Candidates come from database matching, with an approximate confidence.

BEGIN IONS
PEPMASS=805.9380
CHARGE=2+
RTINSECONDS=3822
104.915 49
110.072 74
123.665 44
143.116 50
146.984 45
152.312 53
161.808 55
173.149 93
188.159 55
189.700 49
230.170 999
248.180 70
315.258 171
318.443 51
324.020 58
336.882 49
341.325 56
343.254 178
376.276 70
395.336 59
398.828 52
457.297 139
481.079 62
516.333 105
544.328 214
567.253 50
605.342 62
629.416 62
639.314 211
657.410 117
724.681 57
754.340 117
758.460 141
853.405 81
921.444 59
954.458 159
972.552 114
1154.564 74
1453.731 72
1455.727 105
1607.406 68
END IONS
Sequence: [TMT6plex]-INSITVDNC[Methylthio]K[TMT6plex]
Confidence: 99%
Formula: C62[13C]8H121N15[15N]2O21S2
Error: +2.5 ppm
Intensity explained: 66%
Backbone bonds with an ion: 8 of 9
Source protein: Adenylyl cyclase-associated protein (CAP1, G1T432)
Protein's organism: Oryctolagus cuniculus
Precursor neutral mass: 1609.861 Da
Residues whose order the peaks leave open: N8-C9
Peak annotations: 230.170 (cleaved tag); 544.328 (b3); 639.314 (y3); 343.254 (b1); 315.258 (a1); 954.458 (y6); 758.460 (b5); 457.297 (b2); 754.340 (y4); 657.410 (b4); 972.552 (b7); 516.333 (a3); 853.405 (y5); 1154.564 (y8); 376.276 (y1); 629.416 (a4)

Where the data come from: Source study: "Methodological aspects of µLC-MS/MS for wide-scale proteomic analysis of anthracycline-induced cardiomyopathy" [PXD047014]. Organism: Oryctolagus cuniculus. Sample conditions: strain: New Zealand White; material: left ventricular myocardium; tmt channels: daunorubicin-treated and saline control, 3 animals each. Digestion of the proteins employed trypsin. Mass spectrometer Q Exactive, fragmentation HCD.